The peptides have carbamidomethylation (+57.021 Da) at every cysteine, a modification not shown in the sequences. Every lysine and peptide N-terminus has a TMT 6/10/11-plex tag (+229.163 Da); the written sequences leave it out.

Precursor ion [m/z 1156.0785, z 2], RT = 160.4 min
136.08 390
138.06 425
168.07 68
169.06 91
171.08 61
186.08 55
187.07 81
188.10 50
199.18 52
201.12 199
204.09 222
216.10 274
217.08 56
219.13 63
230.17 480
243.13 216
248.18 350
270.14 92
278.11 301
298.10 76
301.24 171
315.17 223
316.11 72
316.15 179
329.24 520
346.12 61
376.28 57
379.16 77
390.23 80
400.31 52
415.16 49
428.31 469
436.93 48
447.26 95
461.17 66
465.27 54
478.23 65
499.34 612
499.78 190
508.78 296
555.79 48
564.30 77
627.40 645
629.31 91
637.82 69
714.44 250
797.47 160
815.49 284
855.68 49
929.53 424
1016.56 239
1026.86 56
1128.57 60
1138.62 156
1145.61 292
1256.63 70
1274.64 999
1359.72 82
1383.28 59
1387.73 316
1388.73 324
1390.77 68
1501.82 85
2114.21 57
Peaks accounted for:
y2+: 219.13
b1+: 329.24
b2+: 428.31
b3+: 499.34
b4+: 627.40
b5+: 714.44
b6+: 815.49
b7+: 929.53
b8+: 1016.56
b9+: 1145.61
b10+: 1274.64
b11+: 1387.73
y2-H2O+: 201.12
y3-H2O+: 315.17
y3-NH3+: 316.15
y4-H2O+: 478.23
b6-H2O+: 797.47
b9-NH3+: 1128.57
b10-H2O+: 1256.63
a1+: 301.24
a2+: 400.31
internal-EG-H2O: 169.06
internal-EG: 187.07
internal-QS-CO: 188.10
internal-QS: 216.10
internal-SE: 217.08
internal-EI: 243.13
internal-YN: 278.11
internal-EGE-H2O: 298.10
internal-EGE: 316.11
internal-SEE: 346.12
internal-YNT: 379.16
imm(Y): 136.08
tag ion: 230.17
b11+ iso1: 1388.73
Proposed sequence: VVAQSTNSEEIIEGEYNTV, 99%
PTMs: only the fixed ones
Calculated monoisotopic mass: 2310.1430 Da
Bond coverage: 12 of 18
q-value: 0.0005
Cleavage: one end was not made by the enzyme

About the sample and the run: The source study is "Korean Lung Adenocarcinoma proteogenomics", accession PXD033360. Organism of origin: Homo sapiens. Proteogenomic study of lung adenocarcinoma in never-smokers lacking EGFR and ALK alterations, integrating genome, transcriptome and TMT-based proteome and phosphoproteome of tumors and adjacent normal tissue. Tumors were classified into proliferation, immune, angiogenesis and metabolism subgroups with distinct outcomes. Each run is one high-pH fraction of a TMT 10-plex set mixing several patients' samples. Conditions of this sample: material: lung tissue; clinical group: never-smoker lung adenocarcinoma without EGFR or ALK alteration; extract: tryptic peptides, high-pH reversed-phase fraction, global proteome; fraction: 12. Digestion enzyme: trypsin. Setup: Q Exactive, HCD.